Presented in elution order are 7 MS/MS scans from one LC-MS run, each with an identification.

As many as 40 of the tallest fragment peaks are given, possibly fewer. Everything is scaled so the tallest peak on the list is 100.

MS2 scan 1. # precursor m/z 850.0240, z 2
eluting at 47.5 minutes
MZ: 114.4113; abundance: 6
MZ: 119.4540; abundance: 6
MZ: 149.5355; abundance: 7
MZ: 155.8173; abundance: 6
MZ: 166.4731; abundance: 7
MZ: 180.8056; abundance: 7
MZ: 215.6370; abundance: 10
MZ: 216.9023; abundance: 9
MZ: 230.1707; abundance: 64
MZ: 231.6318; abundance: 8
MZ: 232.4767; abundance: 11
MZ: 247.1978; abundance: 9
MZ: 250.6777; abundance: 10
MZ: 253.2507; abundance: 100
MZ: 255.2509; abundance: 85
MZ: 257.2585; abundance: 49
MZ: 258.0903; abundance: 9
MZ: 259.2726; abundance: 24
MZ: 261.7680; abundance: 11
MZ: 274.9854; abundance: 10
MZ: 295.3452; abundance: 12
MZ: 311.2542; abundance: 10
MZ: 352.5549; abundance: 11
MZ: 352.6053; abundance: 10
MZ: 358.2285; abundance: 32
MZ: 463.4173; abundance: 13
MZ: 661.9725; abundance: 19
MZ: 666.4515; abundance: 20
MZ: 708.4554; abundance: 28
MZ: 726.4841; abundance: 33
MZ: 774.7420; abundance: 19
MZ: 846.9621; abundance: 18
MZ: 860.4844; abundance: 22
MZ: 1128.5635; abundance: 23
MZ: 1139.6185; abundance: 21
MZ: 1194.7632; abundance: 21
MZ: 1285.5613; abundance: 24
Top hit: (tmt)-QFGIGGALPPK(tmt)R 0.90
Modified residues: a TMT 6/10/11-plex tag on the N-terminus and a TMT 6/10/11-plex tag on K11
Cleavages seen: 4 of 11
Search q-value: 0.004
Observed mass: 1698.033 Da
Peak labels:
MZ: 114.4113; abundance: 6; assignment: ?
MZ: 119.4540; abundance: 6; assignment: ?
MZ: 149.5355; abundance: 7; assignment: ?
MZ: 155.8173; abundance: 6; assignment: ?
MZ: 166.4731; abundance: 7; assignment: ?
MZ: 180.8056; abundance: 7; assignment: ?
MZ: 215.6370; abundance: 10; assignment: ?
MZ: 216.9023; abundance: 9; assignment: ?
MZ: 230.1707; abundance: 64; assignment: tag ion
MZ: 231.6318; abundance: 8; assignment: ?
MZ: 232.4767; abundance: 11; assignment: ?
MZ: 247.1978; abundance: 9; assignment: ?
MZ: 250.6777; abundance: 10; assignment: ?
MZ: 253.2507; abundance: 100; assignment: ?
MZ: 255.2509; abundance: 85; assignment: ?
MZ: 257.2585; abundance: 49; assignment: ?
MZ: 258.0903; abundance: 9; assignment: ?
MZ: 259.2726; abundance: 24; assignment: ?
MZ: 261.7680; abundance: 11; assignment: ?
MZ: 274.9854; abundance: 10; assignment: ?
MZ: 295.3452; abundance: 12; assignment: ?
MZ: 311.2542; abundance: 10; assignment: ?
MZ: 352.5549; abundance: 11; assignment: ?
MZ: 352.6053; abundance: 10; assignment: ?
MZ: 358.2285; abundance: 32; assignment: b1+
MZ: 463.4173; abundance: 13; assignment: ?
MZ: 661.9725; abundance: 19; assignment: ?
MZ: 666.4515; abundance: 20; assignment: ?
MZ: 708.4554; abundance: 28; assignment: ?
MZ: 726.4841; abundance: 33; assignment: y4+
MZ: 774.7420; abundance: 19; assignment: ?
MZ: 846.9621; abundance: 18; assignment: ?
MZ: 860.4844; abundance: 22; assignment: b7+
MZ: 1128.5635; abundance: 23; assignment: ?
MZ: 1139.6185; abundance: 21; assignment: ?
MZ: 1194.7632; abundance: 21; assignment: y10+
MZ: 1285.5613; abundance: 24; assignment: ?

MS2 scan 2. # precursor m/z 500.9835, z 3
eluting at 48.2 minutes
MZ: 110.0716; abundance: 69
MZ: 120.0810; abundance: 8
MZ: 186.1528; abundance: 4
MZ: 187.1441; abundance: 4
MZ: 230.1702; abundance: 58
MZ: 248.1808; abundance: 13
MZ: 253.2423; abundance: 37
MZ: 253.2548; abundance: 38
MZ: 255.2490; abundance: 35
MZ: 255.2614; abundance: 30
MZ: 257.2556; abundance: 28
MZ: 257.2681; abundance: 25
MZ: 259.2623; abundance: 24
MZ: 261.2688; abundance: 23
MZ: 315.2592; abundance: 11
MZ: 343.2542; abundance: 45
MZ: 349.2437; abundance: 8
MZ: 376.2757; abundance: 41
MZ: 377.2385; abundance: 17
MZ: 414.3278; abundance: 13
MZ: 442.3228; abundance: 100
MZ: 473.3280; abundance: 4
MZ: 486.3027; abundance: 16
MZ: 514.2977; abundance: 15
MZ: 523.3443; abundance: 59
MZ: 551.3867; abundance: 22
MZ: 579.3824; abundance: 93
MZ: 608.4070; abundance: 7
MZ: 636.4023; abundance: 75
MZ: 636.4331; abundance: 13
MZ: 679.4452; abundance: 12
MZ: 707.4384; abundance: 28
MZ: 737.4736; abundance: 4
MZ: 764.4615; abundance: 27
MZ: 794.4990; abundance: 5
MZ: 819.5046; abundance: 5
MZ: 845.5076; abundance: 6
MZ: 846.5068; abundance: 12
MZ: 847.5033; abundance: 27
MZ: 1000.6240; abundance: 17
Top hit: (tmt)-LVHGAGTLFK(tmt) 0.99
Modified residues: a TMT 6/10/11-plex tag on the N-terminus and a TMT 6/10/11-plex tag on K10
Cleavages seen: 9 of 9
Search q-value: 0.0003
Source protein: Endoglucanase (KIW84_014684, A0A9D5GZR1)
Observed mass: 1499.929 Da
Peak labels:
MZ: 110.0716; abundance: 69; assignment: immonium H
MZ: 120.0810; abundance: 8; assignment: immonium F
MZ: 186.1528; abundance: 4; assignment: ?
MZ: 187.1441; abundance: 4; assignment: ?
MZ: 230.1702; abundance: 58; assignment: tag ion
MZ: 248.1808; abundance: 13; assignment: ?
MZ: 253.2423; abundance: 37; assignment: ?
MZ: 253.2548; abundance: 38; assignment: ?
MZ: 255.2490; abundance: 35; assignment: ?
MZ: 255.2614; abundance: 30; assignment: ?
MZ: 257.2556; abundance: 28; assignment: ?
MZ: 257.2681; abundance: 25; assignment: ?
MZ: 259.2623; abundance: 24; assignment: ?
MZ: 261.2688; abundance: 23; assignment: ?
MZ: 315.2592; abundance: 11; assignment: a1+
MZ: 343.2542; abundance: 45; assignment: b1+
MZ: 349.2437; abundance: 8; assignment: ?
MZ: 376.2757; abundance: 41; assignment: y1+
MZ: 377.2385; abundance: 17; assignment: ?
MZ: 414.3278; abundance: 13; assignment: a2+
MZ: 442.3228; abundance: 100; assignment: b2+
MZ: 473.3280; abundance: 4; assignment: ?
MZ: 486.3027; abundance: 16; assignment: ?
MZ: 514.2977; abundance: 15; assignment: ?
MZ: 523.3443; abundance: 59; assignment: y2+
MZ: 551.3867; abundance: 22; assignment: a3+
MZ: 579.3824; abundance: 93; assignment: b3+
MZ: 608.4070; abundance: 7; assignment: a4+
MZ: 636.4023; abundance: 75; assignment: b4+
MZ: 636.4331; abundance: 13; assignment: y3+
MZ: 679.4452; abundance: 12; assignment: a5+
MZ: 707.4384; abundance: 28; assignment: b5+
MZ: 737.4736; abundance: 4; assignment: y4+
MZ: 764.4615; abundance: 27; assignment: b6+
MZ: 794.4990; abundance: 5; assignment: y5+
MZ: 819.5046; abundance: 5; assignment: ?
MZ: 845.5076; abundance: 6; assignment: ?
MZ: 846.5068; abundance: 12; assignment: ?
MZ: 847.5033; abundance: 27; assignment: b7-H2O+
MZ: 1000.6240; abundance: 17; assignment: ?

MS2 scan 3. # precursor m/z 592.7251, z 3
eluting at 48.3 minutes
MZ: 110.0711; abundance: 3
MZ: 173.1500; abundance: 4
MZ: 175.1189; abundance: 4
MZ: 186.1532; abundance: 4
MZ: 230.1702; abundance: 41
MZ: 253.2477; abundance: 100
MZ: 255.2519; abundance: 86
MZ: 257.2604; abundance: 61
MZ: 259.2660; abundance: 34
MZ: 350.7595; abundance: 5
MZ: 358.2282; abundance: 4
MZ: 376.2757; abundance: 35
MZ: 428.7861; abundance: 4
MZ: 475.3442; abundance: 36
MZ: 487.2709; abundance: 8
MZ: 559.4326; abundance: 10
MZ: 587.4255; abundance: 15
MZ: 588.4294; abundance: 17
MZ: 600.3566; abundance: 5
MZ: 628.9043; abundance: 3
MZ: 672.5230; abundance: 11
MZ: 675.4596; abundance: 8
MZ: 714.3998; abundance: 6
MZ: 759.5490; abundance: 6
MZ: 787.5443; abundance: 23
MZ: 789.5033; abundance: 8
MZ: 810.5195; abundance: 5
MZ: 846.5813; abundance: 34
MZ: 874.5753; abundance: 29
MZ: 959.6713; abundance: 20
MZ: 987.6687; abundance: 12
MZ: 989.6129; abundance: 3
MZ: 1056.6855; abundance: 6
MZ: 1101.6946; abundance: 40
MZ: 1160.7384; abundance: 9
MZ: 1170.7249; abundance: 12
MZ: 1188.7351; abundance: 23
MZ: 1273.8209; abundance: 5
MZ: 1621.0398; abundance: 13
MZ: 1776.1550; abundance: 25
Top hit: (tmt)-K(tmt)ISSINSIVK(tmt) 0.99
Modified residues: a TMT 6/10/11-plex tag on the N-terminus, a TMT 6/10/11-plex tag on K1 and a TMT 6/10/11-plex tag on K10
Cleavages seen: 9 of 9
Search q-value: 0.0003
Observed mass: 1775.153 Da
Peak labels:
MZ: 110.0711; abundance: 3; assignment: ?
MZ: 173.1500; abundance: 4; assignment: ?
MZ: 175.1189; abundance: 4; assignment: ?
MZ: 186.1532; abundance: 4; assignment: ?
MZ: 230.1702; abundance: 41; assignment: tag ion
MZ: 253.2477; abundance: 100; assignment: ?
MZ: 255.2519; abundance: 86; assignment: ?
MZ: 257.2604; abundance: 61; assignment: ?
MZ: 259.2660; abundance: 34; assignment: ?
MZ: 350.7595; abundance: 5; assignment: b2++
MZ: 358.2282; abundance: 4; assignment: ?
MZ: 376.2757; abundance: 35; assignment: y1+
MZ: 428.7861; abundance: 4; assignment: b4-H2O++
MZ: 475.3442; abundance: 36; assignment: y2+
MZ: 487.2709; abundance: 8; assignment: ?
MZ: 559.4326; abundance: 10; assignment: a1+
MZ: 587.4255; abundance: 15; assignment: b1+
MZ: 588.4294; abundance: 17; assignment: y3+
MZ: 600.3566; abundance: 5; assignment: ?
MZ: 628.9043; abundance: 3; assignment: ?
MZ: 672.5230; abundance: 11; assignment: a2+
MZ: 675.4596; abundance: 8; assignment: y4+
MZ: 714.3998; abundance: 6; assignment: ?
MZ: 759.5490; abundance: 6; assignment: a3+
MZ: 787.5443; abundance: 23; assignment: b3+
MZ: 789.5033; abundance: 8; assignment: y5+
MZ: 810.5195; abundance: 5; assignment: ?
MZ: 846.5813; abundance: 34; assignment: a4+
MZ: 874.5753; abundance: 29; assignment: b4+
MZ: 959.6713; abundance: 20; assignment: a5+
MZ: 987.6687; abundance: 12; assignment: b5+
MZ: 989.6129; abundance: 3; assignment: y7+
MZ: 1056.6855; abundance: 6; assignment: ?
MZ: 1101.6946; abundance: 40; assignment: b6+
MZ: 1160.7384; abundance: 9; assignment: a7+
MZ: 1170.7249; abundance: 12; assignment: b7-H2O+
MZ: 1188.7351; abundance: 23; assignment: b7+
MZ: 1273.8209; abundance: 5; assignment: ?
MZ: 1621.0398; abundance: 13; assignment: ?
MZ: 1776.1550; abundance: 25; assignment: parent+

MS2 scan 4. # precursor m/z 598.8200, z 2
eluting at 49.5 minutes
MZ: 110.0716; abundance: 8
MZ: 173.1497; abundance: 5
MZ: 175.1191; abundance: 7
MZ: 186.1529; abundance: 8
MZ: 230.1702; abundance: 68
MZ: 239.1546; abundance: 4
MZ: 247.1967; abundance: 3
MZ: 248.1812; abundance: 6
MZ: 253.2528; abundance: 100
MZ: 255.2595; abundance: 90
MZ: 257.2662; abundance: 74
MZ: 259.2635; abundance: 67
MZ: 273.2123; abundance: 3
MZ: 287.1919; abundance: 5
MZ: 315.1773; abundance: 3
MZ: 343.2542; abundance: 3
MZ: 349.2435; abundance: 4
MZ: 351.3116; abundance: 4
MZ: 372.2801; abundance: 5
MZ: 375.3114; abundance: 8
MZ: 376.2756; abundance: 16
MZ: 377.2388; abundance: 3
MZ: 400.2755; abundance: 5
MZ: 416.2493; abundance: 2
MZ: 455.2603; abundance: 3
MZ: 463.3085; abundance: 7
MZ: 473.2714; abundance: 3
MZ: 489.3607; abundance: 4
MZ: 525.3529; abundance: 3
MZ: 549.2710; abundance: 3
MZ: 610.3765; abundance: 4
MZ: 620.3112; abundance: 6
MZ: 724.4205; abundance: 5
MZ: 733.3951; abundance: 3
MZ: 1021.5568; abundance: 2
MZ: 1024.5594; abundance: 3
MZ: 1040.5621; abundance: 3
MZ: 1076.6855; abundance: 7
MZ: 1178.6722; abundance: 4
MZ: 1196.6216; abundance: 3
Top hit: [+229.1629]-GIC[+45.9877]ALSTTR 0.90
Source protein: Nicastrin (KIW84_053520, A0A9D4WT59)
Observed mass: 1195.625 Da
Peak labels:
MZ: 110.0716; abundance: 8; assignment: ?
MZ: 173.1497; abundance: 5; assignment: ?
MZ: 175.1191; abundance: 7; assignment: y1+
MZ: 186.1529; abundance: 8; assignment: ?
MZ: 230.1702; abundance: 68; assignment: tag ion
MZ: 239.1546; abundance: 4; assignment: ?
MZ: 247.1967; abundance: 3; assignment: ?
MZ: 248.1812; abundance: 6; assignment: ?
MZ: 253.2528; abundance: 100; assignment: ?
MZ: 255.2595; abundance: 90; assignment: ?
MZ: 257.2662; abundance: 74; assignment: ?
MZ: 259.2635; abundance: 67; assignment: ?
MZ: 273.2123; abundance: 3; assignment: ?
MZ: 287.1919; abundance: 5; assignment: b1+
MZ: 315.1773; abundance: 3; assignment: ?
MZ: 343.2542; abundance: 3; assignment: ?
MZ: 349.2435; abundance: 4; assignment: ?
MZ: 351.3116; abundance: 4; assignment: ?
MZ: 372.2801; abundance: 5; assignment: a2+
MZ: 375.3114; abundance: 8; assignment: ?
MZ: 376.2756; abundance: 16; assignment: ?
MZ: 377.2388; abundance: 3; assignment: ?
MZ: 400.2755; abundance: 5; assignment: b2+
MZ: 416.2493; abundance: 2; assignment: ?
MZ: 455.2603; abundance: 3; assignment: ?
MZ: 463.3085; abundance: 7; assignment: ?
MZ: 473.2714; abundance: 3; assignment: ?
MZ: 489.3607; abundance: 4; assignment: ?
MZ: 525.3529; abundance: 3; assignment: ?
MZ: 549.2710; abundance: 3; assignment: b3+
MZ: 610.3765; abundance: 4; assignment: ?
MZ: 620.3112; abundance: 6; assignment: b4+
MZ: 724.4205; abundance: 5; assignment: ?
MZ: 733.3951; abundance: 3; assignment: b5+
MZ: 1021.5568; abundance: 2; assignment: ?
MZ: 1024.5594; abundance: 3; assignment: ?
MZ: 1040.5621; abundance: 3; assignment: ?
MZ: 1076.6855; abundance: 7; assignment: ?
MZ: 1178.6722; abundance: 4; assignment: ?
MZ: 1196.6216; abundance: 3; assignment: ?

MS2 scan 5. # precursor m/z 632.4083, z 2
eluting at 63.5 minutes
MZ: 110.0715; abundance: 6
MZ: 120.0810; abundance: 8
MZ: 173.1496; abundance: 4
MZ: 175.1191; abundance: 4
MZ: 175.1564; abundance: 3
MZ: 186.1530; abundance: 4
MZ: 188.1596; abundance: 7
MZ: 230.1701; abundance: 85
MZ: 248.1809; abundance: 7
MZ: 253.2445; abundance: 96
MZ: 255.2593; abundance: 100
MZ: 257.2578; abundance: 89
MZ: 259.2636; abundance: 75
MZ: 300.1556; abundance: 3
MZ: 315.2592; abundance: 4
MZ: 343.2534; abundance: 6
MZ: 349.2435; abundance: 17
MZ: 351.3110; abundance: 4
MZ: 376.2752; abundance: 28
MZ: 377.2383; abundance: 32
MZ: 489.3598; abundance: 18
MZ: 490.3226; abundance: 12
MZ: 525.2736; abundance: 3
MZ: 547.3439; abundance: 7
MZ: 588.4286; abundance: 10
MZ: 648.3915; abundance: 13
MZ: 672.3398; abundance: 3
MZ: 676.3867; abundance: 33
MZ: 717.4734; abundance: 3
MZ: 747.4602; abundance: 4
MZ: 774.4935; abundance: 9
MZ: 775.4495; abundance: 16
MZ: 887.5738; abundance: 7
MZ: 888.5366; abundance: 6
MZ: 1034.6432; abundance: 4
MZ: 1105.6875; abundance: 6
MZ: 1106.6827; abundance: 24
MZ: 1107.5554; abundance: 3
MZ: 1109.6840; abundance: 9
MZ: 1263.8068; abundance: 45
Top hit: (tmt)-FLGEVLK(tmt) 0.99
Modified residues: a TMT 6/10/11-plex tag on the N-terminus and a TMT 6/10/11-plex tag on K7
Cleavages seen: 6 of 6
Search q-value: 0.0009
Source protein: Cupin type-1 domain-containing protein (KIW84_032049, A0A9D4XTC5)
Observed mass: 1262.802 Da
Peak labels:
MZ: 110.0715; abundance: 6; assignment: ?
MZ: 120.0810; abundance: 8; assignment: immonium F
MZ: 173.1496; abundance: 4; assignment: ?
MZ: 175.1191; abundance: 4; assignment: ?
MZ: 175.1564; abundance: 3; assignment: ?
MZ: 186.1530; abundance: 4; assignment: ?
MZ: 188.1596; abundance: 7; assignment: ?
MZ: 230.1701; abundance: 85; assignment: tag ion
MZ: 248.1809; abundance: 7; assignment: ?
MZ: 253.2445; abundance: 96; assignment: ?
MZ: 255.2593; abundance: 100; assignment: ?
MZ: 257.2578; abundance: 89; assignment: ?
MZ: 259.2636; abundance: 75; assignment: ?
MZ: 300.1556; abundance: 3; assignment: int(LGE)
MZ: 315.2592; abundance: 4; assignment: ?
MZ: 343.2534; abundance: 6; assignment: ?
MZ: 349.2435; abundance: 17; assignment: a1+
MZ: 351.3110; abundance: 4; assignment: ?
MZ: 376.2752; abundance: 28; assignment: y1+
MZ: 377.2383; abundance: 32; assignment: b1+
MZ: 489.3598; abundance: 18; assignment: y2+
MZ: 490.3226; abundance: 12; assignment: b2+
MZ: 525.2736; abundance: 3; assignment: ?
MZ: 547.3439; abundance: 7; assignment: b3+
MZ: 588.4286; abundance: 10; assignment: y3+
MZ: 648.3915; abundance: 13; assignment: a4+
MZ: 672.3398; abundance: 3; assignment: ?
MZ: 676.3867; abundance: 33; assignment: b4+
MZ: 717.4734; abundance: 3; assignment: y4+
MZ: 747.4602; abundance: 4; assignment: a5+
MZ: 774.4935; abundance: 9; assignment: y5+
MZ: 775.4495; abundance: 16; assignment: b5+
MZ: 887.5738; abundance: 7; assignment: y6+
MZ: 888.5366; abundance: 6; assignment: b6+
MZ: 1034.6432; abundance: 4; assignment: ?
MZ: 1105.6875; abundance: 6; assignment: ?
MZ: 1106.6827; abundance: 24; assignment: ?
MZ: 1107.5554; abundance: 3; assignment: ?
MZ: 1109.6840; abundance: 9; assignment: ?
MZ: 1263.8068; abundance: 45; assignment: parent+

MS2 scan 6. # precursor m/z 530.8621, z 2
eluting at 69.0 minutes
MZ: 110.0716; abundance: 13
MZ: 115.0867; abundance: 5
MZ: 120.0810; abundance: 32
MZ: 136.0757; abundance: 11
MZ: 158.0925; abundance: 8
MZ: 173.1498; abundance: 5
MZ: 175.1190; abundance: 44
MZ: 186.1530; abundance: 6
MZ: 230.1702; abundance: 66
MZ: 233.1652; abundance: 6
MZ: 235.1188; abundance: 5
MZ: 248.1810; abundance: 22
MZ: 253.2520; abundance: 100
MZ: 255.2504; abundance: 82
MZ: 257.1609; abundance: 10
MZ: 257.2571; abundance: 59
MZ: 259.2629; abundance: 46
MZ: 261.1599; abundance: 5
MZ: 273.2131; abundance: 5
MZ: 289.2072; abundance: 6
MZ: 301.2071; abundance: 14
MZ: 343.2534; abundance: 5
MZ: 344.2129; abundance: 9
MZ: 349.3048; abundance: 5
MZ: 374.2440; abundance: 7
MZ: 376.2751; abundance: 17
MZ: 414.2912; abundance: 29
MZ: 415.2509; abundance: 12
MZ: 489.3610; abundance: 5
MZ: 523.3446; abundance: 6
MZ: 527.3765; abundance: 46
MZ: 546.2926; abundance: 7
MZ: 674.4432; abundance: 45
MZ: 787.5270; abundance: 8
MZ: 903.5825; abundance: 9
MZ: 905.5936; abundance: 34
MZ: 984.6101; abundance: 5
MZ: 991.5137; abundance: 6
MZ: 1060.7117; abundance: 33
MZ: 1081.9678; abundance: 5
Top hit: (tmt)-ALLFLVR 0.90
Modified residues: a TMT 6/10/11-plex tag on the N-terminus
Cleavages seen: 6 of 6
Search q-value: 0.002
Source protein: RING-type E3 ubiquitin transferase (KIW84_011780, A0A9D5BG01)
Observed mass: 1059.710 Da
Peak labels:
MZ: 110.0716; abundance: 13; assignment: ?
MZ: 115.0867; abundance: 5; assignment: ?
MZ: 120.0810; abundance: 32; assignment: immonium F
MZ: 136.0757; abundance: 11; assignment: ?
MZ: 158.0925; abundance: 8; assignment: y1-NH3+
MZ: 173.1498; abundance: 5; assignment: ?
MZ: 175.1190; abundance: 44; assignment: y1+
MZ: 186.1530; abundance: 6; assignment: ?
MZ: 230.1702; abundance: 66; assignment: tag ion
MZ: 233.1652; abundance: 6; assignment: ?
MZ: 235.1188; abundance: 5; assignment: ?
MZ: 248.1810; abundance: 22; assignment: ?
MZ: 253.2520; abundance: 100; assignment: ?
MZ: 255.2504; abundance: 82; assignment: ?
MZ: 257.1609; abundance: 10; assignment: y2-NH3+
MZ: 257.2571; abundance: 59; assignment: ?
MZ: 259.2629; abundance: 46; assignment: ?
MZ: 261.1599; abundance: 5; assignment: ?
MZ: 273.2131; abundance: 5; assignment: a1+
MZ: 289.2072; abundance: 6; assignment: ?
MZ: 301.2071; abundance: 14; assignment: b1+
MZ: 343.2534; abundance: 5; assignment: ?
MZ: 344.2129; abundance: 9; assignment: ?
MZ: 349.3048; abundance: 5; assignment: ?
MZ: 374.2440; abundance: 7; assignment: int(LLF)
MZ: 376.2751; abundance: 17; assignment: ?
MZ: 414.2912; abundance: 29; assignment: b2+
MZ: 415.2509; abundance: 12; assignment: ?
MZ: 489.3610; abundance: 5; assignment: ?
MZ: 523.3446; abundance: 6; assignment: ?
MZ: 527.3765; abundance: 46; assignment: b3+
MZ: 546.2926; abundance: 7; assignment: ?
MZ: 674.4432; abundance: 45; assignment: b4+
MZ: 787.5270; abundance: 8; assignment: b5+
MZ: 903.5825; abundance: 9; assignment: ?
MZ: 905.5936; abundance: 34; assignment: ?
MZ: 984.6101; abundance: 5; assignment: ?
MZ: 991.5137; abundance: 6; assignment: ?
MZ: 1060.7117; abundance: 33; assignment: parent+
MZ: 1081.9678; abundance: 5; assignment: ?

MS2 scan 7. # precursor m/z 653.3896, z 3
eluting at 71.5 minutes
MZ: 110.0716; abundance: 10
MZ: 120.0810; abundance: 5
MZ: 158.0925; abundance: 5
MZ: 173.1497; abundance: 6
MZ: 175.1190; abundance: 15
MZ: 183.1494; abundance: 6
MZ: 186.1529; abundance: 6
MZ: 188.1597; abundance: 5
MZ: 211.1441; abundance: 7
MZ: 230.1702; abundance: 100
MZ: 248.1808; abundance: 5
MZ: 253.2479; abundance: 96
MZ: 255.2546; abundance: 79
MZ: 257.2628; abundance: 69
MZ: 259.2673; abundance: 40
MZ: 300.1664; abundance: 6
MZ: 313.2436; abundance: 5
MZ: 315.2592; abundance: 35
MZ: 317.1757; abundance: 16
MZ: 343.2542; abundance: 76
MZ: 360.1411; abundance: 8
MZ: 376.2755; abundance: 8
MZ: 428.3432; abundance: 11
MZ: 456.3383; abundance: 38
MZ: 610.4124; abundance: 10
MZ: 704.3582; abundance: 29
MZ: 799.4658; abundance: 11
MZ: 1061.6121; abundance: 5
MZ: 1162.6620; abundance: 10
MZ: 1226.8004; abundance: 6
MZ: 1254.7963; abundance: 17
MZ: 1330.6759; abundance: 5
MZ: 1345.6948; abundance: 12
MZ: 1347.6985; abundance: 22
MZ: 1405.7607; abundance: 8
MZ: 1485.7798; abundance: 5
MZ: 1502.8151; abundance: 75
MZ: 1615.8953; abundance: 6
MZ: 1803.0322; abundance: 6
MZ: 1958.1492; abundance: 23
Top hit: [+229.1629]-LIPGWTK[+229.1629]PIC[+45.9877]IGR 0.90
Observed mass: 1957.147 Da
Peak labels:
MZ: 110.0716; abundance: 10; assignment: ?
MZ: 120.0810; abundance: 5; assignment: ?
MZ: 158.0925; abundance: 5; assignment: y1-NH3+
MZ: 173.1497; abundance: 6; assignment: ?
MZ: 175.1190; abundance: 15; assignment: y1+
MZ: 183.1494; abundance: 6; assignment: ?
MZ: 186.1529; abundance: 6; assignment: ?
MZ: 188.1597; abundance: 5; assignment: ?
MZ: 211.1441; abundance: 7; assignment: ?
MZ: 230.1702; abundance: 100; assignment: tag ion
MZ: 248.1808; abundance: 5; assignment: ?
MZ: 253.2479; abundance: 96; assignment: ?
MZ: 255.2546; abundance: 79; assignment: ?
MZ: 257.2628; abundance: 69; assignment: ?
MZ: 259.2673; abundance: 40; assignment: ?
MZ: 300.1664; abundance: 6; assignment: ?
MZ: 313.2436; abundance: 5; assignment: ?
MZ: 315.2592; abundance: 35; assignment: a1+
MZ: 317.1757; abundance: 16; assignment: ?
MZ: 343.2542; abundance: 76; assignment: b1+
MZ: 360.1411; abundance: 8; assignment: int(PIC[+45.9877])
MZ: 376.2755; abundance: 8; assignment: ?
MZ: 428.3432; abundance: 11; assignment: a2+
MZ: 456.3383; abundance: 38; assignment: b2+
MZ: 610.4124; abundance: 10; assignment: b4+
MZ: 704.3582; abundance: 29; assignment: y6+
MZ: 799.4658; abundance: 11; assignment: int(PGWTK[+229.1629])
MZ: 1061.6121; abundance: 5; assignment: y7+
MZ: 1162.6620; abundance: 10; assignment: y8+
MZ: 1226.8004; abundance: 6; assignment: a7+
MZ: 1254.7963; abundance: 17; assignment: b7+
MZ: 1330.6759; abundance: 5; assignment: ?
MZ: 1345.6948; abundance: 12; assignment: ?
MZ: 1347.6985; abundance: 22; assignment: ?
MZ: 1405.7607; abundance: 8; assignment: y10+
MZ: 1485.7798; abundance: 5; assignment: y11-NH3+
MZ: 1502.8151; abundance: 75; assignment: y11+
MZ: 1615.8953; abundance: 6; assignment: y12+
MZ: 1803.0322; abundance: 6; assignment: ?
MZ: 1958.1492; abundance: 23; assignment: parent+

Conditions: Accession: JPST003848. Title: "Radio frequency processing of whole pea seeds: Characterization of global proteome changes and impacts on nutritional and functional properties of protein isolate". The sample was prepared from Lathyrus oleraceus subsp. oleraceus. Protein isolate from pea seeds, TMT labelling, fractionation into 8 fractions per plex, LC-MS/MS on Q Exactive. Sample details: material: seed protein isolate. Proteolysis was carried out with trypsin. The instrument used was Q Exactive.